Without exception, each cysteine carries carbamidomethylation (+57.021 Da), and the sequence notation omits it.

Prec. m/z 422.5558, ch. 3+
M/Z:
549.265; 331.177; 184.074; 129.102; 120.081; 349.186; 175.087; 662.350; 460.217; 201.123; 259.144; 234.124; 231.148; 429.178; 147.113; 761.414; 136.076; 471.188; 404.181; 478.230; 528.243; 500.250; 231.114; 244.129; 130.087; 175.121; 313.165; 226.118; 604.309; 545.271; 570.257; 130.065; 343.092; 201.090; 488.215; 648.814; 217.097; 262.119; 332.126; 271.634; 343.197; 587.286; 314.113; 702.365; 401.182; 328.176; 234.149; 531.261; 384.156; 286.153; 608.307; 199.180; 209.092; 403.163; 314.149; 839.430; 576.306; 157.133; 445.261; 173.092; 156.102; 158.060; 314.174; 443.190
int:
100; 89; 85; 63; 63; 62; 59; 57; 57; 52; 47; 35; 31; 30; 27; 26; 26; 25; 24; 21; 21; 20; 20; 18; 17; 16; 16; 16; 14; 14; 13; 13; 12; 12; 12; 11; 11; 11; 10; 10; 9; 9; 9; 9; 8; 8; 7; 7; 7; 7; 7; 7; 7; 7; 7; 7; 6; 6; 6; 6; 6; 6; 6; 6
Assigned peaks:
m/z 120.081: Imm-F
m/z 129.102: y1-H2O
m/z 130.087: y1-NH3
m/z 147.113: y1
m/z 234.124: a2
m/z 262.119: b2
m/z 331.177: y2-H2O
m/z 343.197: int. DKV
m/z 349.186: y2
m/z 403.163: int. AEW[Oxidation]
m/z 445.261: y7^2
m/z 460.217: y3-H2O
m/z 478.230: y3
m/z 488.215: b4-NH3
m/z 531.261: y4-H2O
m/z 549.265: y4
m/z 576.306: y9^2
m/z 587.286: b5-NH3
m/z 604.309: b5
m/z 662.350: y5
m/z 761.414: y6
Candidate: NFDKVLAEW[Oxidation]K (90%)
Mods: oxidation on W9 | Molecular formula: C59H88N14O17 | Monoisotopic mass: 1264.6452 Da | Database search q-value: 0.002

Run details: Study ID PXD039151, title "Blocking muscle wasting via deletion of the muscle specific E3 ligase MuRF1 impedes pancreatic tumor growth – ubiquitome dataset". The biological material was derived from Mus musculus. Recorded for this sample: material: tibialis anterior muscle (pooled); extract: diGly (K-ε-GG) ubiquitin remnant peptide enrichment. Enzymatic digestion was performed using trypsin. Peptides were fragmented with HCD and the spectra were recorded on Orbitrap Fusion Lumos.